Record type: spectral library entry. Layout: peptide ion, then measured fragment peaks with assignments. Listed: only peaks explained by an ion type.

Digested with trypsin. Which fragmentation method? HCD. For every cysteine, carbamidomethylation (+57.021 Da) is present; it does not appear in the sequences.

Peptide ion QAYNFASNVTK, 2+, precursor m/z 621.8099
120.0806[126] (imm. F)
129.1021[265] (y1-H2O)
130.0861[201] (y1-NH3)
136.0755[649] (imm. Y)
147.1126[508] (y1)
172.1078[346] (a2)
182.0921[286] (b2-H2O)
183.0761[66] (b2-NH3)
200.1026[272] (b2)
230.1492[78] (y2-H2O)
248.1601[372] (y2)
278.1132[243] (int. YN)
310.1758[437] (y6²⁺)
345.1553[73] (b3-H2O)
346.1394[111] (b3-NH3)
363.1657[120] (b3)
459.1985[69] (b4-H2O)
460.1827[152] (b4-NH3)
461.2711[114] (y4)
548.3032[529] (y5)
606.2650[71] (b5-H2O)
607.2510[309] (b5-NH3)
612.8033[999] (precursor-H2O²⁺)
619.3402[707] (y6)
677.3029[93] (b6-H2O)
766.4082[601] (y7)
863.4244[196] (y8-NH3)
878.3782[262] (b8-H2O)
880.4507[627] (y8)
977.4461[196] (b9-H2O)
1026.4895[79] (y9-NH3)
1043.5133[732] (y9)
1114.5491[155] (y10)
Confidence: 99%